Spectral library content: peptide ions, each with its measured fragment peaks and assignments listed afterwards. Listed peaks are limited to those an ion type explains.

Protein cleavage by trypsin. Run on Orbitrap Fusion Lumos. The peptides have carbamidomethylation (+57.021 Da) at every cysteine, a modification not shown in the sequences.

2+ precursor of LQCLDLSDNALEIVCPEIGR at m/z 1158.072
1) 133.043 (14.2) <immonium C(cam)>
2) 175.118 (15.6) <y_1>
3) 232.140 (30.6) <y_2>
4) 242.149 (51.8) <b_2>
5) 246.126 (13.1) <int. CL-CO>
6) 274.123 (16.2) <int. CL>
7) 289.095 (9.1) <int. QC>
8) 345.225 (25.8) <y_3>
9) 385.154 (13.9) <b_3-NH3>
10) 389.148 (46.9) <int. CLD>
11) 402.177 (33.4) <b_3>
12) 502.233 (9.0) <int. CLDL>
13) 571.318 (91.4) <y_5>
14) 630.281 (10.2) <b_5>
15) 714.328 (13.0) <y_6-NH3>
16) 731.346 (100.0) <y_6>
17) 830.418 (55.5) <b_7>
18) 943.501 (68.5) <y_8>
19) 1072.538 (57.1) <y_9>
20) 1185.627 (59.4) <y_10>
21) 1256.646 (20.7) <y_11>
22) 1370.696 (30.6) <y_12>
23) 1485.730 (16.1) <b_13>
24) 1572.781 (48.6) <y_14>
25) 1685.842 (19.2) <y_15>
26) 1800.872 (30.4) <y_16>
Confidence: 0.99